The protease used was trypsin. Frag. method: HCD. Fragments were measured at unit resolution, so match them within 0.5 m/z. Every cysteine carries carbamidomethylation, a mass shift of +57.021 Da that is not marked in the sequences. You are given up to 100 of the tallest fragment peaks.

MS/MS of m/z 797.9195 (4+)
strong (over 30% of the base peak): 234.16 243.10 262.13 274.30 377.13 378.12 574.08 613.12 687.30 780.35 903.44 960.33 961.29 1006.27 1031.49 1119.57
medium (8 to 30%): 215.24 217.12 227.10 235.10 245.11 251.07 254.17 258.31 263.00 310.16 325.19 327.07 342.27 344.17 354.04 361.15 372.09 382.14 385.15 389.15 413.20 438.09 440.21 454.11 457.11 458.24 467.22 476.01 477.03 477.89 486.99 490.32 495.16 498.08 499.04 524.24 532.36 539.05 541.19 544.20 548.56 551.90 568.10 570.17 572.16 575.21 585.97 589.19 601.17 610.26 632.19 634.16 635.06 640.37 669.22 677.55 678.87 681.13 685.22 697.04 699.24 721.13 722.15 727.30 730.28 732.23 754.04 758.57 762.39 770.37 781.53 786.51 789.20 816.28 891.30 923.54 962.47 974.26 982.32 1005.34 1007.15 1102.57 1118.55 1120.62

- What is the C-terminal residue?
  Arginine, written R.

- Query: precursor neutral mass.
  Computed: 3187.649 Da. Method: (m/z − 1.00728) × 4.

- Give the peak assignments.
  274.30 y2 +VR
389.15 y3 +D
574.08 y5 +GQ
687.30 y6 +I
816.28 y7 +E
903.44 y8 +S
960.33 y9 +G
1031.49 y10 +A
1102.57 y11 +A
382.14 b4
495.16 b5 +L
613.12 b12^2
575.21 y5 iso1
961.29 y9 iso1

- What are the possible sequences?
  1. GKPVLPGVAYLEMAYAAINQAAGSEIGQDVR - 99%

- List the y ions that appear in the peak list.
  y2, y3, y5, y6, y7, y8, y9, y10 and y11.

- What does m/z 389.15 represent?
  m/z 389.15 is y3: the last 3 residues (DVR), charge 1+.